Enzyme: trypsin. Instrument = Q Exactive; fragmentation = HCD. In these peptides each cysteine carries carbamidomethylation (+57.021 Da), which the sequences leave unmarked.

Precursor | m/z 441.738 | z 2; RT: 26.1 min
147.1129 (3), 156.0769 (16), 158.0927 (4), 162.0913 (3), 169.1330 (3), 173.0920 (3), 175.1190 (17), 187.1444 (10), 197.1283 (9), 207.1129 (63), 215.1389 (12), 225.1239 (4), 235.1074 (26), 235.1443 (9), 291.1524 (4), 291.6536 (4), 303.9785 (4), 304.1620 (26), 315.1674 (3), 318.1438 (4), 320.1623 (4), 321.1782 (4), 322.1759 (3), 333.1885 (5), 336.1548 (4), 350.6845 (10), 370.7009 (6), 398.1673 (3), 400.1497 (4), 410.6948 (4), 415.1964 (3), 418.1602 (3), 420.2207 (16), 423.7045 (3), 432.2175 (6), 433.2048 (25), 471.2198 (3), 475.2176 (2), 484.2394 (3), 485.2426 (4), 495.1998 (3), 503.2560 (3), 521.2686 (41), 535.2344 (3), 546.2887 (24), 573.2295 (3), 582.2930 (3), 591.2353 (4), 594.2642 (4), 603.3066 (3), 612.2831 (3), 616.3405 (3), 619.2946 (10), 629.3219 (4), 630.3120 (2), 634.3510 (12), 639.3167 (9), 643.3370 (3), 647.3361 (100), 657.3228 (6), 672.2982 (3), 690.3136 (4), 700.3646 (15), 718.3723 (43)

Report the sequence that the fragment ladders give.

The precursor sits at m/z 441.738 with charge 2+, so the neutral mass is 881.461 Da.

y ladder, read from the C-terminal end, beginning with water plus a proton (19.018):
y1 175.1190: +156.1012 = R
y2 304.1620: +129.0430 = E
y3 433.2048: +129.0428 = E
y4 546.2887: +113.0839 = L/I
y5 643.3370: +97.0483 = P
Last y ion to MH+: 239.13 = a gap (residues unknown)

Partial sequence: {239.13}PLEER. L is written for L/I.

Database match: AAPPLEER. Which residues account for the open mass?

AAP weighs 239.127, for the gap of 239.13.
The whole peptide comes to 881.461 Da, against 881.461 measured.

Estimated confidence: 0.99
Matched peaks:
- 304.1620: y2
- 433.2048: y3
- 546.2887: y4
- 175.1190: y1
- 370.7009: y6 2+
- 158.0927: y1-NH3
- 643.3370: y5
- 322.1759: y5 2+
- 415.1964: y3-H2O